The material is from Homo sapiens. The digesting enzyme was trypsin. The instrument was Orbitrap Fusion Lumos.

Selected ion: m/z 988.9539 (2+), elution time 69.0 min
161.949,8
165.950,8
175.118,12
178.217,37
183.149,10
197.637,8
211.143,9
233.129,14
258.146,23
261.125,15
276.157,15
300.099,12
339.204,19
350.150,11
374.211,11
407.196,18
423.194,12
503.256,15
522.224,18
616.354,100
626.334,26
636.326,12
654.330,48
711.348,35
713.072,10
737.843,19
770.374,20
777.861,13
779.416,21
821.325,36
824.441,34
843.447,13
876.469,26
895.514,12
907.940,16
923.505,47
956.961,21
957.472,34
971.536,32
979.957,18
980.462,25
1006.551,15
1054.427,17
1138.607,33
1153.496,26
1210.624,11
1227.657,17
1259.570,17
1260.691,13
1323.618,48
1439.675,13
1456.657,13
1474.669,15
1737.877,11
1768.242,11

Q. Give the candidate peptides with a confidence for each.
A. YPIEHGIITNWDDM(ox)EK
Reliability: high, 95%

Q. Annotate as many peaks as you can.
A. y2 276.157, y3 423.194, y8 1054.427, y12 1474.669, y12²⁺ 737.843, b2 261.125, b3 374.211, b4 503.256, b8 923.505, b10 1138.607, b12 1439.675, b13²⁺ 777.861, y2-H2O 258.146, y6-H2O 821.325, y12-H2O 1456.657, b9-H2O 1006.551, b11-NH3²⁺ 654.330, b12-H2O²⁺ 711.348, a2 233.129, a8 895.514, precursor-CH4SO²⁺ 956.961, precursor-H2O²⁺ 979.957, precursor-NH3²⁺ 980.462

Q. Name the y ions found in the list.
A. y2, y3, y8 and y12.